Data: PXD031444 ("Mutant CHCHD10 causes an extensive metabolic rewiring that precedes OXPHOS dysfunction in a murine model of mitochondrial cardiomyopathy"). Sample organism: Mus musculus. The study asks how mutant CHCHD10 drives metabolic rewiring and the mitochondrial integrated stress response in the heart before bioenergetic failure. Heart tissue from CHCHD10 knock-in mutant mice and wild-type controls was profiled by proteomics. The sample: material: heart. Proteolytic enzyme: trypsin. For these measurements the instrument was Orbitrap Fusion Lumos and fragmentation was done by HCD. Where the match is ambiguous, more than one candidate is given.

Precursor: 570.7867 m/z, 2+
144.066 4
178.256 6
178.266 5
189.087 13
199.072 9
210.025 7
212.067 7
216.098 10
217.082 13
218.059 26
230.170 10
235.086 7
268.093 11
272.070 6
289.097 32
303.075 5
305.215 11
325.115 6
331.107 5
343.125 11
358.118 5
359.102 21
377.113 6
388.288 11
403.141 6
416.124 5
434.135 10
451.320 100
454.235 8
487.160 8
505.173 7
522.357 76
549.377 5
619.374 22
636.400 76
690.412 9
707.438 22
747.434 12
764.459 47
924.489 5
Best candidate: DTC[Carbamidomethyl]GANAK[TMTpro]
Confidence: almost certain
Molecular formula: C39[13C]7H78N12[15N]2O17S | Error: +2.0 ppm | Intensity explained: 82% | Bonds covered: 6 of 7 | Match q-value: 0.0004 | Protein: Barrier-to-autointegration factor (Banf1, O54962) | Protein's organism: Mus musculus | Residues whose order the peaks leave open: D1-T2
Peaks accounted for:
451.320	y1
522.357	y2
636.400	y3
764.459	y5
289.097	internal C[Carbamidomethyl]GA
218.059	internal C[Carbamidomethyl]G
707.438	y4
619.374	y3-NH3
359.102	b3-H2O
217.082	b2
189.087	a2
747.434	y5-NH3
305.215	cleaved tag
434.135	b4
199.072	b2-H2O
690.412	y4-NH3
487.160	b5-H2O
454.235	y6-NH3++
505.173	b5
403.141	internal C[Carbamidomethyl]GAN
377.113	b3
924.489	y6
416.124	b4-H2O